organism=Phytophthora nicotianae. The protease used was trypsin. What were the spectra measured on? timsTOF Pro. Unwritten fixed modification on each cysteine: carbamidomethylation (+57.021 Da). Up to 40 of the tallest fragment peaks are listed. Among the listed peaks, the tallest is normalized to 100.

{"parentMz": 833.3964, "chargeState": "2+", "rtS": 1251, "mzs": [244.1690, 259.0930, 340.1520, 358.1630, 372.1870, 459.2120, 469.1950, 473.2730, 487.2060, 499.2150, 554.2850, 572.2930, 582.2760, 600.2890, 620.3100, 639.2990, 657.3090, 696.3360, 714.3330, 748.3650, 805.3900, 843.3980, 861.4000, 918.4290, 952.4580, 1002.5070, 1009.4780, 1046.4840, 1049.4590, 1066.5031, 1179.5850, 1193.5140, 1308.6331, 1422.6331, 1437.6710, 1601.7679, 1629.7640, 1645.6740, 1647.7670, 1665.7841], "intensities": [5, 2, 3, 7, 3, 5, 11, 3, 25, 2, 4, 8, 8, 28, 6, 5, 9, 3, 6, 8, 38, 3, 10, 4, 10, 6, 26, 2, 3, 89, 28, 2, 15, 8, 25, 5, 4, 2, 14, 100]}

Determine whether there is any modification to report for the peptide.
Yes. On the peptide: oxidation on M11.

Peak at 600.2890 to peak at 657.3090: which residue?
That is a gap of 57.0200, so it matches glycine (G) (residue mass 57.0215).

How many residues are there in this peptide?
Length: 15 residues.

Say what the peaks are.
| m/z | ion |
|---|---|
| 1665.78 | precursor |
| 1066.50 | y10 |
| 805.39 | y7 |
| 1179.59 | y11 |
| 600.29 | b5 |
| 1009.48 | y9 |
| 487.21 | b4 |
| 1437.67 | y13 |
| 1308.63 | y12 |
| 469.20 | b4-18 |
| 861.40 | b8 |
| 952.46 | y8 |
| 657.31 | b6 |
| 572.29 | a5 |
| 582.28 | b5-18 |
| 748.37 | y6 |
| 1422.63 | b13 |
| 358.16 | b3 |
| 1002.51 | y10-64 |
| 714.33 | b7 |
| 620.31 | y5 |
| 244.17 | y2 |
| 459.21 | a4 |
| 639.30 | b6-18 |
| 918.43 | b9 |
| 340.15 | b3-18 |
| 843.40 | b8-18 |
| 473.27 | y4 |
| 1193.51 | b11 |
| 1046.48 | b10 |
| 259.09 | internal EE |

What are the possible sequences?
1. EVEEIGGFGQM(+15.99)TQPK (secure)

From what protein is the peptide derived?
ATP synthase F1, delta subunit (AM587_10004039, W2HKT2), residues 32 to 46.

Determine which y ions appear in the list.
y2, y4, y5, y6, y7, y8, y9, y10, y11, y12 and y13.

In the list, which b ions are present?
b3, b4, b5, b6, b7, b8, b9, b10, b11 and b13.